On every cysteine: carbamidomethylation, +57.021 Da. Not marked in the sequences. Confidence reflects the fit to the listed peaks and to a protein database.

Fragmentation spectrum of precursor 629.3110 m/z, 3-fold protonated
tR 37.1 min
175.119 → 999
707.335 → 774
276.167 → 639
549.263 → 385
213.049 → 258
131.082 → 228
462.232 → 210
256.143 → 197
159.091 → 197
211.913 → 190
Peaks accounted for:
immonium W	159.091
y1	175.119
y2	276.167
y4	462.232
y5	549.263
y7	707.335
Possible identities:
1. SGPWVRPGENVSASGETR [strong, 90%]
Modified residues: none
Theoretical neutral mass: 1884.9078 Da
Precursor mass error: +1.8 ppm
Cleavages seen: 5 of 17
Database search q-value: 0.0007
Measured neutral mass: 1884.911 Da
Order not fixed by the main ion series: S1-V11, S12-A13, G15-E16

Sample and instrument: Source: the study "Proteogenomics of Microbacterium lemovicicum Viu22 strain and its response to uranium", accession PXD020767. The sample comes from Microbacterium sp. LEw-1055. Shotgun proteomics of the bacterium Microbacterium lemovicicum Viu22 exposed to 10 µM uranyl nitrate versus an untreated control, sampled at 30 min, 4 h and 24 h. Proteins were identified against a database derived from the strain's complete genome. The sample: strain: Viu22. The protein sample was treated with trypsin for digestion. Measured on Q Exactive HF.